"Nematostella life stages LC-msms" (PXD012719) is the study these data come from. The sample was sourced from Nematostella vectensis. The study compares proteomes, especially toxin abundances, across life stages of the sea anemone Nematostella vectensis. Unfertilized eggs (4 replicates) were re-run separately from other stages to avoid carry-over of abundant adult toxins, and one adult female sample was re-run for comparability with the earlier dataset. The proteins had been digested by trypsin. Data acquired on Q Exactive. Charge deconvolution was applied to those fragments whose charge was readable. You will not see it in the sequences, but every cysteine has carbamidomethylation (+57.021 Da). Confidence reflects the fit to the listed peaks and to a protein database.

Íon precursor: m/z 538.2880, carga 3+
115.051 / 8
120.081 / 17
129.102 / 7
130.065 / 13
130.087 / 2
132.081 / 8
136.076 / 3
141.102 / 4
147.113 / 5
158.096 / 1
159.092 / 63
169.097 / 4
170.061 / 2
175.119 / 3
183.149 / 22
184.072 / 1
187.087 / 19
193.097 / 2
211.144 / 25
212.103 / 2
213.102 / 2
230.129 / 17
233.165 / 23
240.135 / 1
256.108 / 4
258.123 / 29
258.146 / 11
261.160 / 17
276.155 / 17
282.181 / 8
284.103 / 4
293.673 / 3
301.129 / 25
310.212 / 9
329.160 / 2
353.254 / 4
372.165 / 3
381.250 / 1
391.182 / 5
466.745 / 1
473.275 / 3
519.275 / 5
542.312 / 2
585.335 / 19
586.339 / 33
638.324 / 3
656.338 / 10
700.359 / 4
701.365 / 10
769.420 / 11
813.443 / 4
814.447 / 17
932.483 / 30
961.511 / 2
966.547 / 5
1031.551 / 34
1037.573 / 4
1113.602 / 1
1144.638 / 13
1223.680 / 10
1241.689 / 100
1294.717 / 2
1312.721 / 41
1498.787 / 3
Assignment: (carb)-AWAPLVYLHKDEK
Confidence: likely
Runners-up: n/a
Precursor neutral mass: 1611.842 Da
Marked peaks: {"147.113": "y1 +K", "276.155": "y2 +E", "391.182": "y3 +D", "519.275": "y4 +K", "656.338": "y5 +H", "769.420": "y6 +L", "932.483": "y7 +Y", "466.745": "y7 2+", "1031.551": "y8 +V", "1144.638": "y9 +L", "1241.689": "y10 +P", "1312.721": "y11 +A", "115.051": "b1 +(carb)-A", "301.129": "b2 +W", "372.165": "b3 +A", "129.102": "y1-H2O", "130.087": "y1-NH3", "258.146": "y2-H2O", "187.087": "y3-H2O 2+", "638.324": "y5-H2O", "1223.680": "y10-H2O", "1294.717": "y11-H2O", "141.102": "int. AP-CO", "169.097": "int. AP", "183.149": "int. PL-CO", "211.144": "int. PL", "230.129": "int. WA-CO", "258.123": "int. WA", "282.181": "int. APL", "310.212": "int. PLV", "381.250": "int. APLV", "473.275": "int. PLVY", "542.312": "int. YLHK", "136.076": "imm Y", "159.092": "imm W"}